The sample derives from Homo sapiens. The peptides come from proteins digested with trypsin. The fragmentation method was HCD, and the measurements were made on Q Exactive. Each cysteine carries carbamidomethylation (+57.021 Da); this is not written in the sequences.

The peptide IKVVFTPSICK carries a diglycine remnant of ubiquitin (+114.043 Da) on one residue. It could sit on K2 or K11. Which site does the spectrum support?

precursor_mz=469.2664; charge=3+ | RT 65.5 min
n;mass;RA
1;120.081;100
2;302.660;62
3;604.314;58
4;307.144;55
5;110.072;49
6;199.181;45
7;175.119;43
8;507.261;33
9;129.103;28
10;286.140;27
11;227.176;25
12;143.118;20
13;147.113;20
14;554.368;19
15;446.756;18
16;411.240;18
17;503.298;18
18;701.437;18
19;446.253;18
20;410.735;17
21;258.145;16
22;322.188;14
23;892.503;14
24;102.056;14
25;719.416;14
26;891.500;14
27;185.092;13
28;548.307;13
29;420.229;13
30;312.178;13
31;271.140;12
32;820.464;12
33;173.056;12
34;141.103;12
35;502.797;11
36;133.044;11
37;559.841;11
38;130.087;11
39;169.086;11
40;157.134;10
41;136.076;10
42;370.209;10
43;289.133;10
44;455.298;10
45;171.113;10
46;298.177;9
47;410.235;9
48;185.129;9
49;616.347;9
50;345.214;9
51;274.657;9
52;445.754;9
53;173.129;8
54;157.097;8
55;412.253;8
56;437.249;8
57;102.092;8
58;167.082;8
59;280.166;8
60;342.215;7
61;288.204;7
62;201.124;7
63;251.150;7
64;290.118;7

A fit to y5^2+ at 302.660, y2 at 307.144 and y5 at 604.314 is obtained with K2 and not with K11. Site: K2. Peptide: IK[+114.0429]VVFTPSICK.

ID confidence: 99%
Fragment assignments: 120.081 imm(F), 129.103 y1-H2O, 130.087 y1-NH3, 133.044 imm(C(cam)), 147.113 y1, 280.166 internal PSI-H2O, 286.140 internal TPS, 289.133 y2-H2O, 290.118 y2-NH3, 298.177 internal PSI, 302.660 y5^2+, 307.144 y2, 342.215 b5-H2O^2+, 420.229 y3, 455.298 b3, 507.261 y4, 554.368 b4, 604.314 y5, 701.437 b5